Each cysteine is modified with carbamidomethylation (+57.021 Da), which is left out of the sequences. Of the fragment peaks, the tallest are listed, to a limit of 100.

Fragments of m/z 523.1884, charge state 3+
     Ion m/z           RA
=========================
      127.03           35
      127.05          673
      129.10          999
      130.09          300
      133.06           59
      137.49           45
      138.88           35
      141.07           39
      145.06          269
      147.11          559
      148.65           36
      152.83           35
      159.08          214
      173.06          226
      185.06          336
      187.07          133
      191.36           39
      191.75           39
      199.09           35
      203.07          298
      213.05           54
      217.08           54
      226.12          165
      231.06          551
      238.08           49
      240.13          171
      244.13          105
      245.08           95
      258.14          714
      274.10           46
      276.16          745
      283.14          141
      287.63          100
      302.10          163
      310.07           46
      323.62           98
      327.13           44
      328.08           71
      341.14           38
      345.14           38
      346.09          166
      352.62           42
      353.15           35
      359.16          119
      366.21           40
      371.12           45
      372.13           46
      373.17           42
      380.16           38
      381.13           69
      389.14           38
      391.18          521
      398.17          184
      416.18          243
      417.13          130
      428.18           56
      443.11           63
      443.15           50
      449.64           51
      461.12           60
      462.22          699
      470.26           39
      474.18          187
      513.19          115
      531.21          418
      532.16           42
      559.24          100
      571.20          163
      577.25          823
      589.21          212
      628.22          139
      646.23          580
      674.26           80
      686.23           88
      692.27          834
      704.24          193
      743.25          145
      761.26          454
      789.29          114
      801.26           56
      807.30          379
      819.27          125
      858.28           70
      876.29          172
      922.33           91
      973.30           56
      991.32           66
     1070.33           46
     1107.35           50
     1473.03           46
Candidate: GDKDDDDDDDADEK [99%]
PTMs: none | Theoretical neutral mass: 1566.5441 Da | Mass error: -0.5 ppm | Peptide ends: one end was not made by the enzyme
Ions assigned: 129.10 = y_1-H2O, 130.09 = y_1-NH3, 145.06 = a_2, 147.11 = y_1, 159.08 = int(DA-CO), 173.06 = b_2, 187.07 = int(DA), 203.07 = int(DD-CO), 217.08 = int(DE-CO), 231.06 = int(DD), 244.13 = int(DK), 245.08 = int(DE), 258.14 = y_2-H2O, 276.16 = y_2, 283.14 = b_3-H2O, 302.10 = int(DDA), 323.62 = b_6++, 346.09 = int(DDD), 359.16 = int(DKD), 372.13 = b_7-H2O++, 373.17 = y_3-H2O, 381.13 = b_7++, 391.18 = y_3, 398.17 = b_4-H2O, 416.18 = b_4, 417.13 = int(DDDA), 461.12 = int(DDDD), 462.22 = y_4, 474.18 = int(DKDD), 513.19 = b_5-H2O, 531.21 = b_5, 559.24 = y_5-H2O, 577.25 = y_5, 628.22 = b_6-H2O, 646.23 = b_6, 674.26 = y_6-H2O, 692.27 = y_6, 743.25 = b_7-H2O, 761.26 = b_7, 789.29 = y_7-H2O, 807.30 = y_7, 858.28 = b_8-H2O, 876.29 = b_8, 922.33 = y_8, 973.30 = b_9-H2O, 991.32 = b_9

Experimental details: The protein sample was treated with trypsin for digestion. The peptide ions were fragmented by HCD; the mass spectrometer was Orbitrap Exploris 480.